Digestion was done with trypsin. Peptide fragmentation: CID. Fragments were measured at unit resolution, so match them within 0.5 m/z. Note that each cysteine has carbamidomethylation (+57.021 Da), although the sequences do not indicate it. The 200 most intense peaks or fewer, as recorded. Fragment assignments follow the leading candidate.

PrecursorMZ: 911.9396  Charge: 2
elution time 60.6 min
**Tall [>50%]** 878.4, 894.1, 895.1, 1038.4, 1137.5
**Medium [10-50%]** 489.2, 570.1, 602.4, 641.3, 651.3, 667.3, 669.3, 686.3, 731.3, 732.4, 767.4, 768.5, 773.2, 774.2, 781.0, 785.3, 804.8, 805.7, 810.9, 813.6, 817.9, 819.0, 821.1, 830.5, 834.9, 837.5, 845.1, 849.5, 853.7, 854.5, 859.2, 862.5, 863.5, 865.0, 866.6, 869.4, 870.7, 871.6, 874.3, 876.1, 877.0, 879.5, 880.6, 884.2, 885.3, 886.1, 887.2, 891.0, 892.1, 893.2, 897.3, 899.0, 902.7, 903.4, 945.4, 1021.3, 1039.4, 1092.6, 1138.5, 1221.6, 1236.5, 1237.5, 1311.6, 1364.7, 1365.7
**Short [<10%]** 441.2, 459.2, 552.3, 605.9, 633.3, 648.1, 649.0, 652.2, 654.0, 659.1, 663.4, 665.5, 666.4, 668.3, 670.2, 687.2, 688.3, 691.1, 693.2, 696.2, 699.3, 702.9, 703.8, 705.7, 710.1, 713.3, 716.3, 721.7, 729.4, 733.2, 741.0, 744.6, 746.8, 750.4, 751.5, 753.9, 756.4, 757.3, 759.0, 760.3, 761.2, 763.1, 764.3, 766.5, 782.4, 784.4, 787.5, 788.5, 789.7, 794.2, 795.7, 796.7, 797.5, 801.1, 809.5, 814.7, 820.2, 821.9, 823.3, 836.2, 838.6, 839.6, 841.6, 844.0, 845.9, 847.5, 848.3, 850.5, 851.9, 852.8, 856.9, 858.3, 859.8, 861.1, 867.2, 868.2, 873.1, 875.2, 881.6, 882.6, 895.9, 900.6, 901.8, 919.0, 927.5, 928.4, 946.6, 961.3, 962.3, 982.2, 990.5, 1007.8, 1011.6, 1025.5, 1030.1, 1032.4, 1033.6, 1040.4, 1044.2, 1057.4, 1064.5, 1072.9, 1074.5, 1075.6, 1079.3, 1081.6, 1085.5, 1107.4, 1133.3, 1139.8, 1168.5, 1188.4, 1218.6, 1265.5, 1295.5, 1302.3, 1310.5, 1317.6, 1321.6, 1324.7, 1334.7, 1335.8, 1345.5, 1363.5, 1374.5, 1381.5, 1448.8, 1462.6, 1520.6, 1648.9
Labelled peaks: y4 (489.2); y5 +I (602.4); y6 +E (731.3); y7 +F (878.4); y8 +C (1038.4); y9 +V (1137.5); y10 +V (1236.5); y11 +Q (1364.7); b5 (459.2); b7 +QV (686.3); b8 +V (785.3); b9 +C (945.4); b11 +FE (1221.6); b12 +I (1334.7); y6-H2O (713.3); y10-H2O (1218.6); b5-H2O (441.2); b6-NH3 (570.1); b7-NH3 (669.3); b8-H2O (767.4); b9-NH3 (928.4); b10-H2O (1074.5); b12-NH3 (1317.6); b7-NH3 isotope (670.2); b7 isotope (687.2); y6 isotope (732.4); b9 isotope (946.6); y8 isotope (1039.4); y9 isotope (1138.5); y10 isotope (1237.5); b12 isotope (1335.8); y11 isotope (1365.7)
Peptide: GSSNLQVVCFEINAER 99%
Mods: only the fixed ones
Formula: C76H123N23O27S
Monoisotopic mass: 1821.8679 Da
Intensity explained: 26%
Bonds covered: 8 of 15
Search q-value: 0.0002
Stretches of unproven order: G1-L5, N13-R16